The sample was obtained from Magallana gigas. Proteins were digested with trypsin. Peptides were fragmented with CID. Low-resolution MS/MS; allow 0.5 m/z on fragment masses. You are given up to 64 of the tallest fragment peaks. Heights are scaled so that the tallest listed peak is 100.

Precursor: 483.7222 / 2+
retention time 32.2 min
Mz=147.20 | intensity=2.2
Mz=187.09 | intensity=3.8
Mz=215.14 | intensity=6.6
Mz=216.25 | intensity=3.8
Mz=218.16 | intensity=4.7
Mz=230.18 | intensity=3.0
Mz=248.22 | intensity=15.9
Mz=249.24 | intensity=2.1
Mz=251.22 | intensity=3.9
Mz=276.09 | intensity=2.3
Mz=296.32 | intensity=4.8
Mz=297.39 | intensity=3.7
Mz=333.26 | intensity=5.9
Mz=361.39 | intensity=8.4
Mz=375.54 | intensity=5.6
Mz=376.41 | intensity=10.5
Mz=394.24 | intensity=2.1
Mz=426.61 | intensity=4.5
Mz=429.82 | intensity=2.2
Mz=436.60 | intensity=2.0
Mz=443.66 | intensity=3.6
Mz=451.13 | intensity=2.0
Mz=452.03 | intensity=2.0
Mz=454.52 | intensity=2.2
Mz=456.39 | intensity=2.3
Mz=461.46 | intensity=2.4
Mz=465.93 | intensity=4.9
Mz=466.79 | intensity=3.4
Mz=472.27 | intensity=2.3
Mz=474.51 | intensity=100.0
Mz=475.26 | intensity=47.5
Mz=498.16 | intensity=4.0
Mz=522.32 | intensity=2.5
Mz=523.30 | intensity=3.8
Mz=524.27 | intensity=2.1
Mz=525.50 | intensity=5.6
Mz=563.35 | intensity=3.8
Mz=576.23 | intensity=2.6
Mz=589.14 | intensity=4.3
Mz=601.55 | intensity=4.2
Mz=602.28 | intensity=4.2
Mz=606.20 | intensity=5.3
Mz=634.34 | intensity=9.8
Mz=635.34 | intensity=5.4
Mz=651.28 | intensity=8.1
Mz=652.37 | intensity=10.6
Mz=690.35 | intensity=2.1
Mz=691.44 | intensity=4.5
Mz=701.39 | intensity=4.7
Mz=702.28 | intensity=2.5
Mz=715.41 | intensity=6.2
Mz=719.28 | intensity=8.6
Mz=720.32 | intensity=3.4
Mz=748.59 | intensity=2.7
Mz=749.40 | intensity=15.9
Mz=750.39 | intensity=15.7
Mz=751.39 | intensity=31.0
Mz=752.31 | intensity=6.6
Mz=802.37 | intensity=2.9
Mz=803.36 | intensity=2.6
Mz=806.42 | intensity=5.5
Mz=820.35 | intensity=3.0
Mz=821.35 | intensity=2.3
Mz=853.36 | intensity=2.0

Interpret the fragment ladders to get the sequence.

The 2+ precursor ion, m/z 483.7222, has neutral mass 965.430 Da.

y ions read from the C-terminal end; the starting point is water plus a proton (19.018):
y1 147.20: +128.18 = K/Q
y2 248.22: +101.02 = T
y3 361.39: +113.17 = L/I
y5 634.34: +272.95 = a gap that may be C(+57.02) + L/I, or S + W (this step gives no order)
y6 749.40: +115.06 = D
y7 806.42: +57.02 = G
Delta mass, final y ion to intact peptide (MH+): 160.02 = C(+57.02)

From a start of one proton (1.007), the b ions read from the N-terminal end:
b2 218.16: +217.15 = a gap that may be C(+57.02) + G (this step gives no order)
b3 333.26: +115.10 = D
b5 606.20: +272.94 = a gap that may be C(+57.02) + L/I, or S + W (this step gives no order)
b6 719.28: +113.08 = L/I
b7 820.35: +101.07 = T
Remainder from the last b ion to MH+ minus water: 128.08 = K/Q

Partial sequence: C(+57.02)GD[272.94]LT(K/Q). Any L could be I.

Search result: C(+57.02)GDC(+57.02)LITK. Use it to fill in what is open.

C(+57.02)L weighs 273.115, for the gap of 272.94.
Calculated mass 965.431 Da; observed 965.430 Da.

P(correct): 0.99
Matched peaks:
248.22 y2
749.40 y6
634.34 y5
719.28 b6
361.39 y3
333.26 b3
806.42 y7
606.20 b5
218.16 b2
701.39 b6-H2O
720.32 b6 13C
230.18 y2-H2O
820.35 b7
802.37 b7-H2O
702.28 b6-H2O 13C
456.39 y4-H2O
147.20 y1